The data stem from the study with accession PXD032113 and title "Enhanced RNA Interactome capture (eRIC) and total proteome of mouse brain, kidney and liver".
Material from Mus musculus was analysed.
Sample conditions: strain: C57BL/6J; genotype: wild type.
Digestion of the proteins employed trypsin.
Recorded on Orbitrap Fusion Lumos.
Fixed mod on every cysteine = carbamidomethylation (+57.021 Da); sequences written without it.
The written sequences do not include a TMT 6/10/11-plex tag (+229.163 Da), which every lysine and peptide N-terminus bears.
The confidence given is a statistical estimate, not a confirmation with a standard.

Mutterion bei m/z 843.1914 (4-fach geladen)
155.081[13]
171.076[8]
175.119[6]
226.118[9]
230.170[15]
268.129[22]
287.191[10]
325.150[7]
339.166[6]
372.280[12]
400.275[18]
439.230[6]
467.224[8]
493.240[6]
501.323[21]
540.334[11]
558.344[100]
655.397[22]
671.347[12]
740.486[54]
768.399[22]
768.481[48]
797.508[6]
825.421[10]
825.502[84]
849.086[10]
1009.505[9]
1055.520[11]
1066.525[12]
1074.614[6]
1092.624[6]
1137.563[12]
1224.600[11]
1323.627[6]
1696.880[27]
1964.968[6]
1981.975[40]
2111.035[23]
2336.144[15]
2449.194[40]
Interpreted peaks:
| m/z | ion |
|---|---|
| 155.08 | int(GP) |
| 171.08 | int(P[+15.9949]G) |
| 175.12 | y1 |
| 226.12 | int(AGP) |
| 230.17 | cleaved tag |
| 268.13 | int(GPP[+15.9949]) |
| 287.19 | b1 |
| 325.15 | int(GPP[+15.9949]G) |
| 339.17 | int(PSGP) |
| 372.28 | a2 |
| 400.28 | b2 |
| 501.32 | b3 |
| 540.33 | b4-H2O |
| 558.34 | b4 |
| 655.40 | b5 |
| 671.35 | y7 |
| 740.49 | a6 |
| 768.40 | y8 |
| 768.48 | b6 |
| 797.51 | a7 |
| 825.42 | y9 |
| 825.50 | b7 |
| 849.09 | y26+++ |
| 1009.51 | y11 |
| 1066.53 | y12 |
| 1074.61 | b10-H2O |
| 1092.62 | b10 |
| 1137.56 | y13 |
| 1224.60 | y25++ |
| 1323.63 | y15 |
Top candidate: GLTGPIGPP[+15.9949]GP[+15.9949]AGAP[+15.9949]GDKGEAGPSGPP[+15.9949]GPTGAR, 70%
Observed mass: 3368.736 Da